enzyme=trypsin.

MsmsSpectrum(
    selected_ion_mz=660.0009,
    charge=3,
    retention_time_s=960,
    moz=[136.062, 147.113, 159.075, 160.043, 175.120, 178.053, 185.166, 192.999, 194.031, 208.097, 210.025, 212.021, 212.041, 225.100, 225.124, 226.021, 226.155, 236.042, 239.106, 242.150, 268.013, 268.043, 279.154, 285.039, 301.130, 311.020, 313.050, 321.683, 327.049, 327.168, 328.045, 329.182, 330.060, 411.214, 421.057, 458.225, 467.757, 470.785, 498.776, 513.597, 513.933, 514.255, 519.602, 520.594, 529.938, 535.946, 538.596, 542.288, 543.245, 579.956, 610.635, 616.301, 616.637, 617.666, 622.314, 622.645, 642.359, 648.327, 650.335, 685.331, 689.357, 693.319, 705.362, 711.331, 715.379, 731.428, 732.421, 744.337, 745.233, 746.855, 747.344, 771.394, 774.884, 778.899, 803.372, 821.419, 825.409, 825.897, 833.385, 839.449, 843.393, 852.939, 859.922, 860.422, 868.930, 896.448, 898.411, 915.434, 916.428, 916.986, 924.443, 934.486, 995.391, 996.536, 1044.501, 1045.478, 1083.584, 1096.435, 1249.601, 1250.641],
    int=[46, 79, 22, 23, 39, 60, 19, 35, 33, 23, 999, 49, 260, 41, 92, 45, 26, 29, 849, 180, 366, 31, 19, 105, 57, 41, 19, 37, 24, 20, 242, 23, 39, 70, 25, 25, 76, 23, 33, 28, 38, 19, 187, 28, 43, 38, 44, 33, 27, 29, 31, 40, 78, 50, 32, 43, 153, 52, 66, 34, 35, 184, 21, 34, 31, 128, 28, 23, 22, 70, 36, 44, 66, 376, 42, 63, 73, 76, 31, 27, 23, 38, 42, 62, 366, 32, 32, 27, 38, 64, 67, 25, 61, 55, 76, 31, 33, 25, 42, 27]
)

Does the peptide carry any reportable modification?
Yes, this peptide has carbamidomethylation on C16.

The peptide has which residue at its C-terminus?
Lysine, written K.

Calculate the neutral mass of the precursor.
1976.981 Da, obtained as 3 × (m/z − 1.00728).

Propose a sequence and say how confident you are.
LQSTGNKAEDIKGTEC[+57.0215]VK (secure, 99%)

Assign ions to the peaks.
* 147.113 = y1 +K
* 693.319 = y6
* 821.419 = y7 +K
* 411.214 = y7 2+
* 934.486 = y8 +I
* 467.757 = y8 2+
* 1249.601 = y11 +AED
* 689.357 = y12 2+ +K
* 774.884 = y14 2+ +GN
* 825.409 = y15 2+ +T
* 868.930 = y16 2+ +S
* 242.150 = b2 +LQ
* 329.182 = b3 +S
* 1044.501 = b10
* 616.301 = y11-H2O 2+
* 859.922 = y16-H2O 2+
* 860.422 = y16-NH3 2+
* 924.443 = y17-NH3 2+
* 225.124 = b2-NH3

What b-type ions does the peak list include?
b2, b3 and b10.

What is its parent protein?
Zinc finger RNA-binding protein (ZFR, Q96KR1), residues 510 to 527.